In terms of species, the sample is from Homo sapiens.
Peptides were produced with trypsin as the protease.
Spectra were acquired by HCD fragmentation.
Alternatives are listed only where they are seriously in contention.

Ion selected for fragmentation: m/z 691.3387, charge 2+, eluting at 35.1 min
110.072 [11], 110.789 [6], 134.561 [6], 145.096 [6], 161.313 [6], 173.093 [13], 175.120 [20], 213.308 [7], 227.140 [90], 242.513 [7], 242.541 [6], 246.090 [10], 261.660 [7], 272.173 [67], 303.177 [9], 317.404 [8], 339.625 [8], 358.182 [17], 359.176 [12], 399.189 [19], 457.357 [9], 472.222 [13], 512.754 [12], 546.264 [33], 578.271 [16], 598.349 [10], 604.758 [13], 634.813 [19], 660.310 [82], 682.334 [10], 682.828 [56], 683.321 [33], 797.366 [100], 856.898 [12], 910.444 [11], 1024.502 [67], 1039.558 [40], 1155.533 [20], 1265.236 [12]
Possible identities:
* [Acetyl]-ALMNLHNNEAGR	secure, 99%
Elemental formula: C56H92N20O19S
Calculated mass: 1380.6568 Da
Error: +4.4 ppm
Protein: Protein Wnt-4 (WNT4, P56705)
Protein's organism: Homo sapiens
Stretches of unproven order: N8-E9, A10-G11
Fragment ions:
  110.072 H immonium
  175.120 y1
  227.140 b2
  246.090 internal MN
  303.177 y3
  358.182 b3
  359.176 internal LMN
  399.189 y7^2
  472.222 b4
  512.754 y9^2
  546.264 y5
  578.271 y10^2
  634.813 y11^2
  660.310 y6
  682.334 precursor-H2O^2
  682.828 precursor-NH3^2
  797.366 y7
  910.444 y8
  1024.502 y9
  1155.533 y10